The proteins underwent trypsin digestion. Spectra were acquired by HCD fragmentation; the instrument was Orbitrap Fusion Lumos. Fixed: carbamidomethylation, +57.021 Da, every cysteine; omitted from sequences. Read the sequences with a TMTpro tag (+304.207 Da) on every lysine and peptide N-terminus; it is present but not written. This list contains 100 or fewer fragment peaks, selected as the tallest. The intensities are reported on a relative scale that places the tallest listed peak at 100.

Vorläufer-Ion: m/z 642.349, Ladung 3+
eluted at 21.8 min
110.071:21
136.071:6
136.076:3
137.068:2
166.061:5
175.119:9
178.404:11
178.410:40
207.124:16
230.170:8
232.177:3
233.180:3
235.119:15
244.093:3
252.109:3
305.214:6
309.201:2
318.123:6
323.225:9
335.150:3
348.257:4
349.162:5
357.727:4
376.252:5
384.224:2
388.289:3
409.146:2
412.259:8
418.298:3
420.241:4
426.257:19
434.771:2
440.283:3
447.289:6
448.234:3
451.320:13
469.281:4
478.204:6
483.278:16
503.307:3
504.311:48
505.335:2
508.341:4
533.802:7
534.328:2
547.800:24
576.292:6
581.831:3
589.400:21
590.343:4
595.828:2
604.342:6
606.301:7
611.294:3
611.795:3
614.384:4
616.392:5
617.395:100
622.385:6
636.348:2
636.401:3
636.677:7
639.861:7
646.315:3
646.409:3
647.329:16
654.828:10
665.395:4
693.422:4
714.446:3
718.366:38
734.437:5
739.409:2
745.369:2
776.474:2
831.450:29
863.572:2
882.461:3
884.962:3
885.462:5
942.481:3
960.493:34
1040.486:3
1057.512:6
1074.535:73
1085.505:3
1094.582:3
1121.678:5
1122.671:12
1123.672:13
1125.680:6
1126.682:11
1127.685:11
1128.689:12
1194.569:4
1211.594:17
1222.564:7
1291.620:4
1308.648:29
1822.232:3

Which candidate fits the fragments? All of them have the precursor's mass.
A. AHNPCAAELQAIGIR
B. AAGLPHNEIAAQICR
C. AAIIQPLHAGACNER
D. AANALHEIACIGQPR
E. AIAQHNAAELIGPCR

B

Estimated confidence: 0.99
Fragment annotation: y1 = 175.119, y2 = 335.150, y3 = 448.234, y4 = 576.292, y5 = 647.329, y6 = 718.366, y7 = 831.450, y8 = 960.493, y9 = 1074.535, y10 = 1211.594, y10 2+ = 606.301, y11 = 1308.648, y11 2+ = 654.828, b1 = 376.252, b2 = 447.289, b3 = 504.311, b4 = 617.395, b5 = 714.446, b6 2+ = 426.257, b7 2+ = 483.278, b8 = 1094.582, b8 2+ = 547.800, b9 2+ = 604.342, b10 2+ = 639.861, b12 2+ = 739.409, y2-NH3 = 318.123, y8-H2O = 942.481, y9-NH3 = 1057.512, y10-NH3 = 1194.569, y11-NH3 = 1291.620, y11-NH3 2+ = 646.315, b9-NH3 2+ = 595.828, a1 = 348.257, a4 = 589.400, p-H2O 3+ = 636.348, p-NH3 3+ = 636.677, PH-CO internal = 207.124, PH internal = 235.119, NE internal = 244.093, HN internal = 252.109, PHN internal = 349.162, IAAQ internal = 384.224, PHNE internal = 478.204, imm(H) = 110.071, whole tag = 305.214